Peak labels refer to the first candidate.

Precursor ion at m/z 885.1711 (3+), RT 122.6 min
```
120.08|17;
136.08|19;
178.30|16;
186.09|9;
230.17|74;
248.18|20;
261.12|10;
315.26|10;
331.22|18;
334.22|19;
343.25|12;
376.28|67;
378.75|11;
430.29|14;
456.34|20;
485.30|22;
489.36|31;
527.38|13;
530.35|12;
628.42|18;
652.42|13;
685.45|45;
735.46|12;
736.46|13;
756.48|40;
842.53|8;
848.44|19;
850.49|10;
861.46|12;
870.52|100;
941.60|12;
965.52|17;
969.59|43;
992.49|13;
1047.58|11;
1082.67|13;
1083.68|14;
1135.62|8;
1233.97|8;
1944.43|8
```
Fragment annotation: y1 +K[TMT6plex] = 376.28, y2 +L = 489.36, y3 +Y = 652.42, b1 +[TMT6plex]-I = 343.25, b2 +L = 456.34, b3 +A = 527.38, b4 +T = 628.42, b5 +G = 685.45, b6 +A = 756.48, b7 +N = 870.52, b8 +V = 969.59, b9 +I = 1082.67, y4-CH4SO = 735.46, y5-CH4SO = 850.49, y6-CH4SO = 965.52, y8-CH4SO = 1135.62, a1 = 315.26, a7 = 842.53, a8 = 941.60, int. AN = 186.09, Imm-Y = 136.08, tag ion = 230.17, b9 iso1 = 1083.68
Putative peptide: [TMT6plex]-ILATGANVILTTGGIDDM[Oxidation]YLK[TMT6plex] (confidence 99%)
Molecular formula: C113[13C]8H203N25[15N]2O36S; Precursor mass error: +3.8 ppm; Bonds covered: 12 of 20; Precursor neutral mass: 2652.491 Da; Residues the ladder does not order: L10-M18

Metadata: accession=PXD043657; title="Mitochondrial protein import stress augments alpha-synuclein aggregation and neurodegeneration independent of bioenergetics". Origin (species): Mus musculus. The sample: material: spinal cord, Triton X-100 insoluble fraction; extract: 0.5% Triton X-100 insoluble fraction. The sample was digested using trypsin. Spectrometer: Orbitrap Fusion Lumos.